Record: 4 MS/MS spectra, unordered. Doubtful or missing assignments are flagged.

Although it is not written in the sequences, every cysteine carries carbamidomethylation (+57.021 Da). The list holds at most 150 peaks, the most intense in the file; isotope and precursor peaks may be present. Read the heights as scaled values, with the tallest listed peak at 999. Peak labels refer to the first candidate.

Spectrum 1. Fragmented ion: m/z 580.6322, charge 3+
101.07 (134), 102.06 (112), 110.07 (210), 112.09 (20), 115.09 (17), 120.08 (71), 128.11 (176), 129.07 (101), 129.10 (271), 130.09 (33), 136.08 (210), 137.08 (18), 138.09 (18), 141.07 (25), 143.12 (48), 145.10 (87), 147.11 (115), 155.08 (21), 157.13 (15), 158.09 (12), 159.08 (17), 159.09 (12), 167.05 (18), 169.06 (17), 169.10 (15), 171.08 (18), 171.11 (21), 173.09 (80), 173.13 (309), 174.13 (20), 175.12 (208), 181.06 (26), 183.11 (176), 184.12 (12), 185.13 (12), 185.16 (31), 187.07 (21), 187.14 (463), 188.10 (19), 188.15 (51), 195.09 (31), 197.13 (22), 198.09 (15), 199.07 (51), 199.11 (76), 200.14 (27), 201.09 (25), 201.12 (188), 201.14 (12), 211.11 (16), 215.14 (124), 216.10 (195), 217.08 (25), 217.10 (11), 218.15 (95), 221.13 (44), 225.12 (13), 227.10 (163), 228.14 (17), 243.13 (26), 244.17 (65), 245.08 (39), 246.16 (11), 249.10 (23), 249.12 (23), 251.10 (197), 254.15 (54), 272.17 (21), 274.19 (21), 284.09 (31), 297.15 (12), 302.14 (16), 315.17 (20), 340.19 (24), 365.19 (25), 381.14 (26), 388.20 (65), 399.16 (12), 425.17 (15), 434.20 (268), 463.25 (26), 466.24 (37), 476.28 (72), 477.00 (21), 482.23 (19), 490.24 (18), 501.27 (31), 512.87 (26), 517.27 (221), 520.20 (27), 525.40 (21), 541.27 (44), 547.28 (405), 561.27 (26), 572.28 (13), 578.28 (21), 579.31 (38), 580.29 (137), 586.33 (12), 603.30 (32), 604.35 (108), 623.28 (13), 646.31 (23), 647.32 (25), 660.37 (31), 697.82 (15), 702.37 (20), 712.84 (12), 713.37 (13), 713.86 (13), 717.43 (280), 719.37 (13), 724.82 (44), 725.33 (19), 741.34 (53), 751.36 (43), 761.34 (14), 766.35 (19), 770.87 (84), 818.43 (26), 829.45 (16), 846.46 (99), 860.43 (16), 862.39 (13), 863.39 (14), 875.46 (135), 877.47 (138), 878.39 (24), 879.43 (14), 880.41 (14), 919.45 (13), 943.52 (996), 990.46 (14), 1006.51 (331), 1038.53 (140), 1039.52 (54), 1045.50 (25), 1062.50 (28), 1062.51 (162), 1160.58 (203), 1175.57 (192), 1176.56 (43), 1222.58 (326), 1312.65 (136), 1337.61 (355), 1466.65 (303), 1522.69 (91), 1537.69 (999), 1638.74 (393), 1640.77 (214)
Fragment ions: 175.12 -> y1 +R, 434.20 -> y4 +GS(+27.99)S, 547.28 -> y5 +L, 660.37 -> y6 +I, 818.43 -> y8 +GT, 875.46 -> y9 +G, 1038.53 -> y10 +Y, 1175.57 -> y11 +H, 1312.65 -> y12 +H, 713.37 -> y13++ +I, 201.12 -> b2 +VT, 315.17 -> b3 +N, 702.37 -> b6 +IHH, 490.24 -> b9++ +YGG, 158.09 -> y1-NH3, 183.11 -> b2-H2O, 297.15 -> b3-H2O, 1062.51 -> b10-H2O, 173.13 -> a2, 198.09 -> GGT-H2O internal, 216.10 -> GGT internal, 365.19 -> NIH internal, 110.07 -> immonium H, 112.09 -> immonium R-NH3, 136.08 -> immonium Y, 137.08 -> immonium Y isotope, 174.13 -> a2 isotope, 184.12 -> b2-H2O isotope, 217.10 -> GGT internal isotope
Sequence: VTNIHHYGGTILGS(+27.99)SR
Reliability: 45%
Not ruled out: VTNIHHYGGTILGSS(+27.99)R, 45%
Protein's organism: Trypanosoma brucei; Measured neutral mass: 1738.875 Da

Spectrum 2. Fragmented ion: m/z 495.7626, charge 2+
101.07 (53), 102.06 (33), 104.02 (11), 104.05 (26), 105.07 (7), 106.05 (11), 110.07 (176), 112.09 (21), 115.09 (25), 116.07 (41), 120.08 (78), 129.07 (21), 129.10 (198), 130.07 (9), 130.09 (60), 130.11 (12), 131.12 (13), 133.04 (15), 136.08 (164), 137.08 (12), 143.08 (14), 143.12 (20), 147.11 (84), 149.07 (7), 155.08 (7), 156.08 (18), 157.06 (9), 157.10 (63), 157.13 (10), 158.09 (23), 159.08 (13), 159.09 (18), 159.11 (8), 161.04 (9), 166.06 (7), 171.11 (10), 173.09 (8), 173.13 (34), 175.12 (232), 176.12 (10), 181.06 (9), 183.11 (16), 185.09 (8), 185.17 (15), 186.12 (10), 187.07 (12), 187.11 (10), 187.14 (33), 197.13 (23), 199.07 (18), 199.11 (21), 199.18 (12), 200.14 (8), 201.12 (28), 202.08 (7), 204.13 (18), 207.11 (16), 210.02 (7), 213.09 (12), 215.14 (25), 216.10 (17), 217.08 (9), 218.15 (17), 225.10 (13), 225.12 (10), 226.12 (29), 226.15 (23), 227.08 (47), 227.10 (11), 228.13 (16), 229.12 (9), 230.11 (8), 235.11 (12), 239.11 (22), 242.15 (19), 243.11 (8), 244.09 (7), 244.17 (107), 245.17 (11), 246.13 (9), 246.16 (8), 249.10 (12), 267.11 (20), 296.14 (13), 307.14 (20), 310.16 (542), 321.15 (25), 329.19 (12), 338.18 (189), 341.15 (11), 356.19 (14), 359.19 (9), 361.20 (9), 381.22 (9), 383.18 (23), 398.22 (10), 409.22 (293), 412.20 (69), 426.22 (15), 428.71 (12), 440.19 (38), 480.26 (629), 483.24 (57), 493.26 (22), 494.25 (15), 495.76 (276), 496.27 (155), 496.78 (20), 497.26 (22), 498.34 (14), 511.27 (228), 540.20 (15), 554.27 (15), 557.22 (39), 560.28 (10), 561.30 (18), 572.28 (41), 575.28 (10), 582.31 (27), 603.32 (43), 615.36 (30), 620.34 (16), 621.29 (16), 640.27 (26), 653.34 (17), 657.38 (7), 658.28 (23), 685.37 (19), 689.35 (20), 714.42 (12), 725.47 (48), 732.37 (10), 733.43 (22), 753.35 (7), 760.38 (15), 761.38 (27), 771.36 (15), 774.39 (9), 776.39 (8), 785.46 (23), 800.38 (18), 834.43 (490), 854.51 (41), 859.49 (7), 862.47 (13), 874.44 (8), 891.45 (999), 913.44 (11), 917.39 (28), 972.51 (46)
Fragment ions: 175.12 -> y1 +R, 338.18 -> y2 +Y, 409.22 -> y3 +A, 480.26 -> y4 +A, 834.43 -> y5 +K(+226.08), 891.45 -> y6 +G, 157.10 -> b2 +VG, 511.27 -> b3 +K(+226.08), 653.34 -> b5 +AA, 158.09 -> y1-NH3, 321.15 -> y2-NH3, 493.26 -> b3-H2O, 129.10 -> a2, 495.76 -> precursor++, 115.09 -> AA-CO internal, 143.08 -> AA internal, 207.11 -> AY-CO internal, 235.11 -> AY internal, 398.22 -> K(+226.08)A-CO internal, 412.20 -> GK(+226.08) internal, 426.22 -> K(+226.08)A internal, 483.24 -> GK(+226.08)A internal, 497.26 -> K(+226.08)AA internal, 112.09 -> immonium R-NH3, 136.08 -> immonium Y, 130.11 -> a2 isotope, 137.08 -> immonium Y isotope, 176.12 -> y1 isotope
Sequence: VGK(+226.08)AAYR
Reliability: 90%
Chemical formula: C44H71N13O11S; Precursor mass error: -1.0 ppm; Share of listed intensity explained: 56%; Bond coverage: 6 of 6; Protein's organism: Trypanosoma brucei; Measured neutral mass: 989.511 Da

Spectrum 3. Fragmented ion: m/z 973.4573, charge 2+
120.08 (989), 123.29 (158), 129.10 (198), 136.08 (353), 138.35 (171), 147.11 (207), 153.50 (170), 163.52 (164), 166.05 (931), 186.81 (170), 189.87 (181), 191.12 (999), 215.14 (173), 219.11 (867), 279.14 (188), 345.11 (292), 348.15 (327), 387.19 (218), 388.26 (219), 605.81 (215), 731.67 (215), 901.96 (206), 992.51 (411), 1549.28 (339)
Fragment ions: 147.11 -> y1 +K, 388.26 -> y3 +LQ, 992.51 -> y8, 219.11 -> b2 +AF, 348.15 -> b3 +E, 129.10 -> y1-H2O, 191.12 -> a2, 215.14 -> TL internal, 120.08 -> immonium F, 136.08 -> immonium Y
Sequence: AFEAQDYQTCETLLQK at M+1
Reliability: 85%
Chemical formula: C84H129N21O30S; Share of listed intensity explained: 57%; Bond coverage: 5 of 15; Protein's organism: Trypanosoma brucei; Measured neutral mass: 1944.900 Da (M+1 peak)

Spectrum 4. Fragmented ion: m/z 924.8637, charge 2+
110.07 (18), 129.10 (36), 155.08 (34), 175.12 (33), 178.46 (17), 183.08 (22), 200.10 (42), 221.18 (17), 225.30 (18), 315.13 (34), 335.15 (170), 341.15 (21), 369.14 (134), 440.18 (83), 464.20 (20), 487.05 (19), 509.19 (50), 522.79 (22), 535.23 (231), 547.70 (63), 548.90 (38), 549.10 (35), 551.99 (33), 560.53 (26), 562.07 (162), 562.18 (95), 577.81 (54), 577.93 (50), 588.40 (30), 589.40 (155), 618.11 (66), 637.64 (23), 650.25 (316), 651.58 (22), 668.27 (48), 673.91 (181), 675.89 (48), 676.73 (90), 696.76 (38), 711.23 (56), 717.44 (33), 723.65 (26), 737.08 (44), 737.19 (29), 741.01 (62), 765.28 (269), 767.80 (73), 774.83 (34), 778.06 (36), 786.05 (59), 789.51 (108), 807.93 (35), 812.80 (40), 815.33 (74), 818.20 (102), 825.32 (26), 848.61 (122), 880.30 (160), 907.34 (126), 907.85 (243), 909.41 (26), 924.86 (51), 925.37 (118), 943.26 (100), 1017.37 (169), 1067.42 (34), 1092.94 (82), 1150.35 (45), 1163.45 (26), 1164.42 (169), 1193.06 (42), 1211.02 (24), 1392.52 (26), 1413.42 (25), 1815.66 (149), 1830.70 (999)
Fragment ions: 175.12 -> y1 +R, 335.15 -> y2 +C, 464.20 -> y3 +E, 535.23 -> y4 +A, 650.25 -> y5 +D, 765.28 -> y6 +N(+0.98), 880.30 -> y7 +D, 1017.37 -> y8 +H, 509.19 -> y8++, 1164.42 -> y9 +F, 1392.52 -> y11 +NN, 696.76 -> y11++, 767.80 -> y13++ +AA, 825.32 -> y14++ +D, 200.10 -> b2 +QA, 315.13 -> b3 +D, 183.08 -> b2-NH3, 369.14 -> b4-NH3, 440.18 -> b5-NH3, 668.27 -> b7-NH3, 815.33 -> b8-NH3, 1067.42 -> b10-NH3, 924.86 -> precursor++, 110.07 -> immonium H
Sequence: QADAANNFHDN(+0.98)DAECR
Reliability: 99%
Chemical formula: C72H105N25O31S; Precursor mass error: -0.0 ppm; Share of listed intensity explained: 36%; Bond coverage: 12 of 15; Protein's organism: Trypanosoma brucei; Measured neutral mass: 1847.713 Da

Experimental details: Species sampled: Trypanosoma brucei. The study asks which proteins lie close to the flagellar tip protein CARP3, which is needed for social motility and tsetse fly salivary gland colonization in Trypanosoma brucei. Proteolysis was carried out with trypsin. Run on Q Exactive. Processing: isotope clusters collapsed and converted to charge 1; other peaks left as measured.